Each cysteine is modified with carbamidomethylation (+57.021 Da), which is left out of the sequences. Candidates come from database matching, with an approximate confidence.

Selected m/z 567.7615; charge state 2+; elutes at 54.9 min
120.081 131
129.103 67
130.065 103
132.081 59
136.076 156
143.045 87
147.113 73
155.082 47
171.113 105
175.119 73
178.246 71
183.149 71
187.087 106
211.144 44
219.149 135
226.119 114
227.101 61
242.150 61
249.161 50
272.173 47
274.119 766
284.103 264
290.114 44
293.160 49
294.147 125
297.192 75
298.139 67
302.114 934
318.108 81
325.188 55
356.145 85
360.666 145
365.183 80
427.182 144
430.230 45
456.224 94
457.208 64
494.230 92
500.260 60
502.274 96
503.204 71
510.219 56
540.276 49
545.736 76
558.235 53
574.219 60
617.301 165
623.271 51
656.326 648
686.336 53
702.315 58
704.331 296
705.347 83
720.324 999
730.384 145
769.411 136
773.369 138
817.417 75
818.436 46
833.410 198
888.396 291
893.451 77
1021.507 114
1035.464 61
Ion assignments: y1-H2O (129.103); y1 (147.113); int(LP-CO) (183.149); int(LP) (211.144); int(PE) (227.101); a2 (274.119); b2-H2O (284.103); y2 (294.147); b2 (302.114); int(PEE) (356.145); y6++ (360.666); y3 (365.183); int(PEEA) (427.182); y4-CH4SO (430.230); y4 (494.230); int(PEEAM(+15.99)) (574.219); y5 (623.271); y6-CH4SO (656.326); y6-H2O (702.315); y6 (720.324); y7-CH4SO (769.411); y7 (833.410)
Putative peptide: DWLPEEAM(+15.99)K
Estimated confidence: confident, 99%
Could also be: none close
Mods: oxidation on M8 | Formula: C50H75N11O17S | Theoretical neutral mass: 1133.5063 Da | Matched intensity: 57% | Backbone bonds with an ion: 7 of 8 | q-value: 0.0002

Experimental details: The sample comes from Moorella thermoacetica ATCC 39073. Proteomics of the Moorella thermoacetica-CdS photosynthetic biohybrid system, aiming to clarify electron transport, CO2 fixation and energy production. The sample: strain: ATCC 39073. Protease: trypsin. The instrument in this experiment was Orbitrap Fusion Lumos; ions were fragmented by HCD.